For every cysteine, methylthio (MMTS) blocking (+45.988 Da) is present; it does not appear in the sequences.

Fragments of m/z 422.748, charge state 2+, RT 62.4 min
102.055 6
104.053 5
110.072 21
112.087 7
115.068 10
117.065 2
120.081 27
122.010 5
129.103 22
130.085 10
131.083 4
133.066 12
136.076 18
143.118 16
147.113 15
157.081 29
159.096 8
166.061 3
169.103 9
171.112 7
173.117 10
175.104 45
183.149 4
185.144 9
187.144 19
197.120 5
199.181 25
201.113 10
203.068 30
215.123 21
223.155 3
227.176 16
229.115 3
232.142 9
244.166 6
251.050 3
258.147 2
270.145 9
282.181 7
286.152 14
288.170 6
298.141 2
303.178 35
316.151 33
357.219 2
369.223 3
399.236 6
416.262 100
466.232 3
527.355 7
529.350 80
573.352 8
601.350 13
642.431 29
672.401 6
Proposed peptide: SDLLLAGR
How sure: near certain, 99%
PTMs: none
Cleavages seen: 5 of 7
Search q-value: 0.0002
Measured neutral mass: 843.481 Da
Stretches of unproven order: S1-D2, G7-R8
Explained peaks:
imm. R-NH3: 112.087
LL-CO internal: 199.181
b(2): 203.068
LL internal: 227.176
y(2): 232.142
y(3)-NH3: 286.152
b(3)-H2O: 298.141
y(3): 303.178
b(3): 316.151
y(4)-NH3: 399.236
y(4): 416.262
y(5): 529.350
y(6): 642.431

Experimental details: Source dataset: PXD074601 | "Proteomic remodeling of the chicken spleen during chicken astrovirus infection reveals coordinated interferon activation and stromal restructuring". Species of origin: Gallus gallus. Recorded for this sample: strain: specific-pathogen-free White Leghorn; material: spleen; time: 4 days post-infection. Protease used: trypsin. MS/MS acquired on Q Exactive.